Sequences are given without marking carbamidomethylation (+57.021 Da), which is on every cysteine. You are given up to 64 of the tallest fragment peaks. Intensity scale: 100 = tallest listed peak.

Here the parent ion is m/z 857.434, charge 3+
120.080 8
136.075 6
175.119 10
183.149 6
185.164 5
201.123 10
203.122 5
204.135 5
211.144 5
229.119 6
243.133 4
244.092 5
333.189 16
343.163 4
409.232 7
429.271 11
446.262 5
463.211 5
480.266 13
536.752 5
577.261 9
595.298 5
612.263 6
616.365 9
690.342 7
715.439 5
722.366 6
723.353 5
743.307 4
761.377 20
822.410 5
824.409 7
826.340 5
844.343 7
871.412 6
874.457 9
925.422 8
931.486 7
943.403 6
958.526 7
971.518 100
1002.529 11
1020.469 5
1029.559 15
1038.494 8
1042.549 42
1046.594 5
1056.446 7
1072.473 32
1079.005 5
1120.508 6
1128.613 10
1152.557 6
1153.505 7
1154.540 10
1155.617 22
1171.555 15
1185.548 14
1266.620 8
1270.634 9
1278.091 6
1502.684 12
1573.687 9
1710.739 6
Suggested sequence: VMPGDNVEMTVELIAPIAIEDGTR, probability 90%
Formula: C110H184N28O38S2; Theoretical neutral mass: 2569.2768 Da; Explained intensity: 41%; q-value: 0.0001; Source protein: Elongation factor Tu (tuf, P64028); Protein positions: 351-374; Protein's organism: Staphylococcus aureus; Observed mass: 2569.280 Da
Explained peaks: y(9) = 971.518; y(10) = 1042.549; y(11) = 1155.617; y(7) = 761.377; y(3) = 333.189; y(1) = 175.119; y(5) = 577.261; y(8) = 874.457; b(10)-H2O = 1056.446; y(23)^3+ = 824.409; y(6) = 690.342; int PGDNVE = 612.263; a(2) = 203.122; int NVE = 343.163

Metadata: The sample analysed here came from Staphylococcus aureus. The proteins were cleaved with trypsin. Source instrument: Orbitrap Fusion Lumos.